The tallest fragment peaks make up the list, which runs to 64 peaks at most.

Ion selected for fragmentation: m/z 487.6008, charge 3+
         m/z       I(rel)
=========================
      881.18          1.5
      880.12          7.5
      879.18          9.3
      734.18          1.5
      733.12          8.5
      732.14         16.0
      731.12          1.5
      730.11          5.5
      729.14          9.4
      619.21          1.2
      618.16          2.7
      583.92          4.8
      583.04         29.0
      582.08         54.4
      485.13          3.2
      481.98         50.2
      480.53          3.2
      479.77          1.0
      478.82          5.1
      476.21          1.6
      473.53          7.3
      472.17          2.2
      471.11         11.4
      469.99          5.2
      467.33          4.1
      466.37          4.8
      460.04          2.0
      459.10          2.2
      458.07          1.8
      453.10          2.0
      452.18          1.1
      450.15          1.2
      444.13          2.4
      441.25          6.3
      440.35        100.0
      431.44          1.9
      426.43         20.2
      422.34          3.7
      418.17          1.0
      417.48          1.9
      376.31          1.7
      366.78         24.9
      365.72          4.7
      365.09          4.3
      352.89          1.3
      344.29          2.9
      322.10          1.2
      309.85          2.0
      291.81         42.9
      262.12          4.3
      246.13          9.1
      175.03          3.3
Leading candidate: (+229.16)-IQFNFPYFR (prob. 99%)
Modifications: a TMT 6/10/11-plex tag on the N-terminus
Monoisotopic mass: 1459.7815 Da
Precursor mass error: -0.6 ppm
Explained intensity: 60%
Backbone bonds with an ion: 6 of 8
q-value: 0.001
Observed mass: 1459.781 Da
Marked peaks: 175.03 y1, 485.13 y3, 582.08 y4, 291.81 y4²⁺, 729.14 y5, 365.09 y5²⁺, 471.11 b2, 618.16 b3, 732.14 b4, 366.78 b4²⁺, 879.18 b5, 440.35 b5²⁺, 472.17 b2 M+1, 619.21 b3 M+1, 730.11 y5 M+1, 733.12 b4 M+1

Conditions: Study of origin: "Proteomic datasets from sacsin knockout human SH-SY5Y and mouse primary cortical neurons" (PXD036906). Organism of origin: Mus musculus. Proteolysis was carried out with trypsin. Fragmentation by CID. Fragment masses are of low resolution, good to about 0.5 m/z.